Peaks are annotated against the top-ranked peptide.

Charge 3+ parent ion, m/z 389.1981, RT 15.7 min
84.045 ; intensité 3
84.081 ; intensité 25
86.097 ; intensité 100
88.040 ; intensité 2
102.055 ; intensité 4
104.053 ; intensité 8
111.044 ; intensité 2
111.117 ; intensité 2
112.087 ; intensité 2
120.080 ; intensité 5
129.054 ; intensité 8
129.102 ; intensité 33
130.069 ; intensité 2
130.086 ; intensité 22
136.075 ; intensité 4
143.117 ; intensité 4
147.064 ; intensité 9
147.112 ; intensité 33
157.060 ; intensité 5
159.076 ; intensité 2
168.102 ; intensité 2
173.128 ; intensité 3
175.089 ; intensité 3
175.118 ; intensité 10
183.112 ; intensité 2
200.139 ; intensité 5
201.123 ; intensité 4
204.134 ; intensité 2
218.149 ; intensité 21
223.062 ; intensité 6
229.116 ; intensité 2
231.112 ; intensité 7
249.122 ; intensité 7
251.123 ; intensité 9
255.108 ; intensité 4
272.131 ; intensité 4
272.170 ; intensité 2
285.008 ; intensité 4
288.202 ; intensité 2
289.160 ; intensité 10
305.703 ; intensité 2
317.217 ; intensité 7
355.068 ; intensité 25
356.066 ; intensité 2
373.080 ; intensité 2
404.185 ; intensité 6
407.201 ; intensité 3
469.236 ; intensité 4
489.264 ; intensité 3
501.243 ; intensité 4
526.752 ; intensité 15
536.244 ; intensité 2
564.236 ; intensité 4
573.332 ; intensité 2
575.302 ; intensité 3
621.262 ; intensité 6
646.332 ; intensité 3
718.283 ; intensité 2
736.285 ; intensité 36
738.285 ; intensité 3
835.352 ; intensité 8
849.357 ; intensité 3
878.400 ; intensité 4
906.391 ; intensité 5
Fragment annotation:
- 84.045: imm(E-H2O)
- 84.081: imm(K-NH3)
- 86.097: imm(L/I)
- 88.040: imm(D)
- 102.055: imm(E)
- 112.087: imm(R-NH3)
- 129.102: y(1)-H2O
- 130.086: y(1)-NH3
- 136.075: imm(Y)
- 147.112: y(1)
- 200.139: y(2)-H2O
- 201.123: a(2)
- 218.149: y(2)
- 229.116: b(2)
- 272.131: internal DR
- 317.217: y(3)
- 469.236: y(8)(2+)
- 489.264: y(5)
- 526.752: y(9)(2+)
- 564.236: internal DRYE
- 849.357: b(7)
Candidate: IDRYEGDVAK [firm]
Formula: C50H80N14O18 | Calculated mass: 1164.5775 Da | Mass error: -4.3 ppm | Share of listed intensity explained: 56% | Bond coverage: 6 of 9 | Protein: Putative Fe-S oxidoreductase (NITMOv2_4340, A0A0K2GIF4) | Neutral mass: 1164.572 Da | Residues whose order the peaks leave open: R3-E5, G6-D7

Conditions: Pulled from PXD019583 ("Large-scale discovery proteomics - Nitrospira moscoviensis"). This sample is of Nitrospira moscoviensis origin. Conditions of this sample: run type: fraction series; strain: M-1; genome: NZ_CP011801.1; material: cells; medium: NOB mineral salts medium with nitrite; setting: membrane bioreactor, steady state; extract: soluble protein fraction, high pH reversed-phase fractionated; fraction: high pH fraction 1. The protease here was trypsin. Tandem mass spectra were obtained on Q Exactive.